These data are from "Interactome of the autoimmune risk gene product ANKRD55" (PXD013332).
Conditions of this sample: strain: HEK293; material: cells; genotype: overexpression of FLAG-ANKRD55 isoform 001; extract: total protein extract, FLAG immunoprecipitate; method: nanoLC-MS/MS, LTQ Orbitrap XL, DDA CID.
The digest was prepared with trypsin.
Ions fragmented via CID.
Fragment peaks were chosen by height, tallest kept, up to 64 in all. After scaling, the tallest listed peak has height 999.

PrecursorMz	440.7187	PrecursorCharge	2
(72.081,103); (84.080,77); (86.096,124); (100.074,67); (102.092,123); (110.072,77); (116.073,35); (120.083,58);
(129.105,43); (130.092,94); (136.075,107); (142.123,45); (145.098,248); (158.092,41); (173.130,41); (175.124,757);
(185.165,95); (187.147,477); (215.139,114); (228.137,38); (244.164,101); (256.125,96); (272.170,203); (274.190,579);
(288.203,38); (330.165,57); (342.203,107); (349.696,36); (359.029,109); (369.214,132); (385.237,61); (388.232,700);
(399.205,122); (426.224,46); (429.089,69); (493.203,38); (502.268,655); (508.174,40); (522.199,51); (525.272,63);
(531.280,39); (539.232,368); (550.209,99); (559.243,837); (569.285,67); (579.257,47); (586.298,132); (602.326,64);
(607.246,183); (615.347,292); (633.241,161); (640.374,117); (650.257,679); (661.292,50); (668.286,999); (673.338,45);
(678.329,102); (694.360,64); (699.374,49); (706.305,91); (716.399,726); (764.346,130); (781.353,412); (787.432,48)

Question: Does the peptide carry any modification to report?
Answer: Yes, the peptide bears trioxidation on C4.

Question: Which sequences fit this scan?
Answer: VIEC[+47.9847]NVR - high

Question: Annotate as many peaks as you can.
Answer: 274.190: y2, 388.232: y3, 539.232: y4, 781.353: y6, 342.203: b3, 493.203: b4, 607.246: b5, 706.305: b6, 158.092: y1-NH3, 522.199: y4-NH3, 650.257: y5-H2O, 185.165: a2, 508.174: internal IEC[+47.9847]N, 72.081: Imm-V, 86.096: Imm-L/I

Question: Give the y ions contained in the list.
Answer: y2, y3, y4 and y6.

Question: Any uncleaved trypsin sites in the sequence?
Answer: None were missed.